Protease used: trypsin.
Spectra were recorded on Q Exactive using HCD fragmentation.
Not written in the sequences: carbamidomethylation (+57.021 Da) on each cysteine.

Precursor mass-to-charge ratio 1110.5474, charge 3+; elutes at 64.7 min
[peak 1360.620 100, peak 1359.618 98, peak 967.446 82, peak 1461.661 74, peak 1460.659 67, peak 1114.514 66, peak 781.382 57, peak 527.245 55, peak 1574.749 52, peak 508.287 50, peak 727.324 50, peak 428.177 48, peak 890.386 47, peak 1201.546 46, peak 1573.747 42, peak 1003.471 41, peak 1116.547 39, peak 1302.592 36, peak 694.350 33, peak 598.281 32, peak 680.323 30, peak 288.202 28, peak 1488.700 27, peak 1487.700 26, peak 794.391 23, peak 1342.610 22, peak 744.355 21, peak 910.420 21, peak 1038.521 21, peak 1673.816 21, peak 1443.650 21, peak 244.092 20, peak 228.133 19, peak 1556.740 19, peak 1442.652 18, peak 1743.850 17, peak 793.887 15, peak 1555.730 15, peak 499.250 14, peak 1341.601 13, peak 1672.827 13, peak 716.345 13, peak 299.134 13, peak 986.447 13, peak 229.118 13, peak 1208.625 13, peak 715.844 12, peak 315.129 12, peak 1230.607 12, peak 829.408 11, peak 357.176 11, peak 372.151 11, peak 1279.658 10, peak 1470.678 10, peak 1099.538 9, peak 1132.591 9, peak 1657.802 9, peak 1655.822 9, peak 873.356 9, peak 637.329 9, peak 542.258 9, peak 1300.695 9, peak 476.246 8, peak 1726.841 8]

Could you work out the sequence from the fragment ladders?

The precursor at m/z 1110.5474, charge 3+, has a neutral mass of 3328.620 Da.

For the y series, read from the C-terminus and start from water plus a proton (19.018):
y2 288.202: +269.184 = possibly L/I + R
y4 508.287: +220.085 = possibly G + Y
y5 637.329: +129.042 = E
y6 694.350: +57.021 = G
y7 781.382: +87.032 = S
y8 910.420: +129.038 = E
y9 967.446: +57.026 = G
y10 1114.514: +147.068 = F
y11 1201.546: +87.032 = S
y12 1302.592: +101.046 = T
y14 1460.659: +158.067 = possibly A + S, or G + T
y15 1573.747: +113.088 = L/I
y16 1672.827: +99.080 = V
y17 1743.850: +71.023 = A
End of the y ladder to MH+: 1585.78 = a gap, not read here

b ions: N-terminus first, starting mass one proton (1.007):
b ion 299.134: +298.127 = a gap, not read here
b ion 428.177: +129.043 = E
b ion 527.245: +99.068 = V
b ion 598.281: +71.036 = A
b ion 727.324: +129.043 = E
b ion 890.386: +163.062 = Y
b ion 1003.471: +113.085 = L/I
b ion 1116.547: +113.076 = L/I
b ion 1230.607: +114.060 = N
b ion 1487.700: +257.093 = possibly C(+57.02) + P, or E + Q
b ion 1657.802: +170.102 = possibly A + V, or G + L/I

Across the two ladders, b 1487.700 to the complement of y 1743.850: 99.08 = V

These steps get as far as <298.127>EVAEYLLN<257.093>VAVL<158.067>TSFGESGE<220.085><269.184>, leaving the gaps open. Each L may be isoleucine.

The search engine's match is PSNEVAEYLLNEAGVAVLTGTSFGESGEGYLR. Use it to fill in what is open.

PSN weighs 298.128, for the gap of 298.127.
EAG weighs 257.101, for the gap of 257.093.
TG weighs 158.069, for the gap of 158.067.
GY weighs 220.085, for the gap of 220.085.
LR weighs 269.185, for the gap of 269.184.
Calculated mass 3328.610 Da; observed 3328.620 Da.

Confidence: 99%
Ion assignments: int LN (228.133); int EV (229.118); int NE (244.092); y2 (288.202); b3 (299.134); int NEA (315.129); int LNE (357.176); int NEAG (372.151); b4 (428.177); a5 (499.250); y4 (508.287); b5 (527.245); b6 (598.281); y5 (637.329); y6 (694.350); b7 (727.324); y7 (781.382); b8-NH3 (873.356); b8 (890.386); y8 (910.420); y9 (967.446); b9-NH3 (986.447); b9 (1003.471); b10-NH3 (1099.538); y10 (1114.514); b10 (1116.547); y11 (1201.546); b11 (1230.607); y12 (1302.592); y13-H2O (1341.601); b12-NH3 (1342.610); y14-H2O (1442.652); y14-H2O isotope (1443.650); y14 (1460.659); y14 isotope (1461.661); b14-NH3 (1470.678); b14 (1487.700); b14 isotope (1488.700); y15-H2O (1555.730); y15-H2O isotope (1556.740); y15 (1573.747); y15 isotope (1574.749); b16 (1657.802); y16 (1672.827); y17 (1743.850)